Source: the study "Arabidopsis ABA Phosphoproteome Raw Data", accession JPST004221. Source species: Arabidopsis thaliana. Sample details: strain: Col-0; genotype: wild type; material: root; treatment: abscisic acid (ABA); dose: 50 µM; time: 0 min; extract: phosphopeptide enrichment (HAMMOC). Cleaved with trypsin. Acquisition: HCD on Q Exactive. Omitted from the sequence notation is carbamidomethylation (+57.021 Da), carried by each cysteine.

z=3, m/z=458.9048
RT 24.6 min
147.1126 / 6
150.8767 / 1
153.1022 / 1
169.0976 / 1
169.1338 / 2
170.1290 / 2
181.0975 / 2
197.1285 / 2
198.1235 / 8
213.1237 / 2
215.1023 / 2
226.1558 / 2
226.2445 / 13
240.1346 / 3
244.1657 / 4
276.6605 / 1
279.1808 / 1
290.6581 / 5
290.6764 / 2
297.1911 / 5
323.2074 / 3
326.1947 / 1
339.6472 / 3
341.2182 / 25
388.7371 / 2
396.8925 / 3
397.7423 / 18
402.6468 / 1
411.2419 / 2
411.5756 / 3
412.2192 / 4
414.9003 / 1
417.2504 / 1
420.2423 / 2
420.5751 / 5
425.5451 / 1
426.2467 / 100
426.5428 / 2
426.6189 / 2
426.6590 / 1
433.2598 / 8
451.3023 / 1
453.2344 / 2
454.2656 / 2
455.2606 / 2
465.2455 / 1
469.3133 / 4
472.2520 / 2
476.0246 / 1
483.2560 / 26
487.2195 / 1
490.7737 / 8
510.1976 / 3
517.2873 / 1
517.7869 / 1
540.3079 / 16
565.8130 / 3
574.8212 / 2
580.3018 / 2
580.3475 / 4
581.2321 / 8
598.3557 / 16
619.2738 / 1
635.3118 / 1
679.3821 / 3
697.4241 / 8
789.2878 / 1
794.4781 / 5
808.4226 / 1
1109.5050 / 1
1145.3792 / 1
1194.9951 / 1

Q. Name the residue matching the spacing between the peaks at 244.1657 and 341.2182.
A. Spacing 97.0525 -> proline (P), residue mass 97.0528.

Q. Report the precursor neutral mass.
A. 1373.693 Da, found by subtracting 1.00728 from the m/z and multiplying the difference by 3.

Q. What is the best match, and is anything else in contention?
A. S[Phospho]KVDAPVEKPPK [0.99]

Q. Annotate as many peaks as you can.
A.
precursor-H3PO4^3: 426.2467
b5-H3PO4: 483.2560
y3: 341.2182
y7^2: 397.7423
y10^2: 540.3079
y5: 598.3557
b2-H3PO4: 198.1235
b5: 581.2321
y9^2: 490.7737
y8^2: 433.2598
y6: 697.4241
y1: 147.1126
b3-H3PO4: 297.1911
y7: 794.4781
b6-H3PO4^2: 290.6581
y4: 469.3133
y2: 244.1657
b4-H3PO4: 412.2192
y5-H2O: 580.3475
y3-H2O: 323.2074
b7-H3PO4: 679.3821
b11-H3PO4^2: 565.8130
b6^2: 339.6472
b4: 510.1976
y7-H2O^2: 388.7371
y2-H2O: 226.1558
PV-CO internal: 169.1338
y5-H2O^2: 290.6764
VD internal: 215.1023
precursor-NH3^3: 453.2344
PV internal: 197.1285
PVEK internal: 454.2656
b10-H3PO4^2 13C: 517.7869
y4-H2O: 451.3023
AP internal: 169.0976
b8-H3PO4: 808.4226
b10-H3PO4^2: 517.2873